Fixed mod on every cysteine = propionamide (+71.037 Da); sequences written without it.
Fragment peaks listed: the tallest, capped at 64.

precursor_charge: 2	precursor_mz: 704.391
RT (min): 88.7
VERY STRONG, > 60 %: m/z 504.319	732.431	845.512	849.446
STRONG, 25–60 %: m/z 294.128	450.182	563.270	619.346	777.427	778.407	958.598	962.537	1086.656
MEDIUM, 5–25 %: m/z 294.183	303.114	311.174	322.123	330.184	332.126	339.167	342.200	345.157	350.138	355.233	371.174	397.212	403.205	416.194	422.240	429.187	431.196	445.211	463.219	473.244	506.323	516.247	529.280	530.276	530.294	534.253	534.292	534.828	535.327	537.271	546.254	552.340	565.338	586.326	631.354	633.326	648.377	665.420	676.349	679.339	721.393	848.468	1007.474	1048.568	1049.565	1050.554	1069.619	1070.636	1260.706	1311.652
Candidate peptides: {"FCQLILDPIFK": 0.99}
Elemental formula: C68H106N14O16S; Explained intensity: 53%; Bonds covered: 8 of 10; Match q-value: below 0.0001; From protein: Elongation factor 2 (EEF2, P13639); Location: 289-299; Measured neutral mass: 1406.767 Da; Cleavage: one end was not made by the enzyme; Order taken from the database: P8-I9, F10-K11
Explained peaks:
m/z 294.128: a2
m/z 294.183: y2
m/z 303.114: internal-CQ
m/z 322.123: b2
m/z 355.233: internal-QLI
m/z 450.182: b3
m/z 473.244: internal-DPIF
m/z 504.319: y4
m/z 529.280: internal-CQLI
m/z 534.828: y9-H2O^2
m/z 535.327: y9-H2O^2 M+1
m/z 563.270: b4
m/z 619.346: y5
m/z 676.349: b5
m/z 732.431: y6
m/z 845.512: y7
m/z 958.598: y8
m/z 1086.656: y9
m/z 1260.706: y10

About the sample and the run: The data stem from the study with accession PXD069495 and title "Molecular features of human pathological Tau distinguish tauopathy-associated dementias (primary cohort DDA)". Species: Homo sapiens. Recorded for this sample: material: cerebral cortex; clinical group: chronic traumatic encephalopathy; extract: sarkosyl-insoluble fraction. Digestion enzyme: trypsin. Instrument: timsTOF Pro.